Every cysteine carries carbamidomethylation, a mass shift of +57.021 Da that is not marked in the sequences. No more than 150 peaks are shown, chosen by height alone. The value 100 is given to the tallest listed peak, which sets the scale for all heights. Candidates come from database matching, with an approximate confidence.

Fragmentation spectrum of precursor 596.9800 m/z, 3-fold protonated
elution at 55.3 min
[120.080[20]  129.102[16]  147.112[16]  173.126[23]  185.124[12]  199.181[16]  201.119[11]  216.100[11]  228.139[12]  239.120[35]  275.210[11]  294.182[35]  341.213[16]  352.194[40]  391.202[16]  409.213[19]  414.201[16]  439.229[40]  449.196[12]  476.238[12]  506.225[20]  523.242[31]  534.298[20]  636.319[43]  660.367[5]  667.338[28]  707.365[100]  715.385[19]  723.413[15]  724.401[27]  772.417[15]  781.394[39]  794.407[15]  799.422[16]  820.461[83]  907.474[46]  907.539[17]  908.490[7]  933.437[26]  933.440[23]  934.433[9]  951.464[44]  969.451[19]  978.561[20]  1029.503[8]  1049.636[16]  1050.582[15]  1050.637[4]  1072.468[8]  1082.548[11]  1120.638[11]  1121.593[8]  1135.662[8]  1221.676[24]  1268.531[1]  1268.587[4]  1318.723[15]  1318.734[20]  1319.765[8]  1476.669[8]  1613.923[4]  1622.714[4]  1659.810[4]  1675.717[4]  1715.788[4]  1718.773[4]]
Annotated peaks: 147.112 y1 +K, 294.182 y2 +F, 409.213 y3 +D, 523.242 y4 +N, 707.365 y6 +AI, 820.461 y7 +L, 907.474 y8 +S, 352.194 b3 +THL, 439.229 b4 +S, 667.338 b6 +ID, 781.394 b7 +N, 391.202 b7 2+, 969.451 b9 +TS, 1082.548 b10 +L, 129.102 y1-H2O, 506.225 y4-NH3, 534.298 b5-H2O, 951.464 b9-H2O, 476.238 b9-H2O 2+, 120.080 imm. F
Match: THLSIDNTSLAINDFK
Posterior probability: 90%
Molecular formula: C78H125N21O27 | Explained intensity: 51% | Backbone bonds with an ion: 11 of 15 | Neutral mass: 1787.918 Da

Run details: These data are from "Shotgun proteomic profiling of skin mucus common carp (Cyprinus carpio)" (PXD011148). The material is from Cyprinus carpio. The sample: material: skin mucus; treatment: non-exposed control; group: non-exposed control. The protein sample was treated with trypsin for digestion. Measurements were performed with TripleTOF 5600 as the instrument.